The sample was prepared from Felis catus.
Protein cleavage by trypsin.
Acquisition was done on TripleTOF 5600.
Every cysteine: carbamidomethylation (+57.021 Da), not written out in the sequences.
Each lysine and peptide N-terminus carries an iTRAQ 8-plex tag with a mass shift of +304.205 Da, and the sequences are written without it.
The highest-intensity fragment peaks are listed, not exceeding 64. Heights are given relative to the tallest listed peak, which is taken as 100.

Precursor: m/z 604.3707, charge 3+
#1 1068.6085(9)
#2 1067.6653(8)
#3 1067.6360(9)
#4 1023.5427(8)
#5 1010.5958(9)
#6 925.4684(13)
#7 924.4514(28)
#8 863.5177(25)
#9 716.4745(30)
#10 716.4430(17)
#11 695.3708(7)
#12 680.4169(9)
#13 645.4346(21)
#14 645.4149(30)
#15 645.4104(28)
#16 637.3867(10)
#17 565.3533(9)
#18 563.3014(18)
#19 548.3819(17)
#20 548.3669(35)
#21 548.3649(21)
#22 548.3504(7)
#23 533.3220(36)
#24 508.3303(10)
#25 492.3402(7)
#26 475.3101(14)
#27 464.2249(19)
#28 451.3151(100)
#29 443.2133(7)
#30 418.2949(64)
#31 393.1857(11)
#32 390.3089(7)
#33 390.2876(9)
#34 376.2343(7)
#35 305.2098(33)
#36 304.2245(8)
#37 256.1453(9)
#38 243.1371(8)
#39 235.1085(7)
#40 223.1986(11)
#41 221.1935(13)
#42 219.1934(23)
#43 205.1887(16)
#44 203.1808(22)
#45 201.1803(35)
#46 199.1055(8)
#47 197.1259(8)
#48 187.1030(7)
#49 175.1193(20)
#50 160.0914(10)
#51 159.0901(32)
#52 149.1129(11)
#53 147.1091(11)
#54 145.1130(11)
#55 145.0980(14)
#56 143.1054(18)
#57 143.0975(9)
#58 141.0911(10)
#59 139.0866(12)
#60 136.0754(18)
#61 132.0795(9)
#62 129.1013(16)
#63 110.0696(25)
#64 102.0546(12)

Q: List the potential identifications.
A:
1) IGQLFFGVPPK	0.99

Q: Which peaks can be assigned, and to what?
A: {"305.2098": "intact tag", "390.3089": "a1", "418.2949": "b1", "451.3151": "y1", "475.3101": "b2", "548.3669": "y2", "645.4149": "y3", "716.4745": "b4", "863.5177": "b5", "1010.5958": "b6", "1067.6360": "b7"}

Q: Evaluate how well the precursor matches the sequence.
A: Calc. m/z 604.3728, error -3.5 ppm.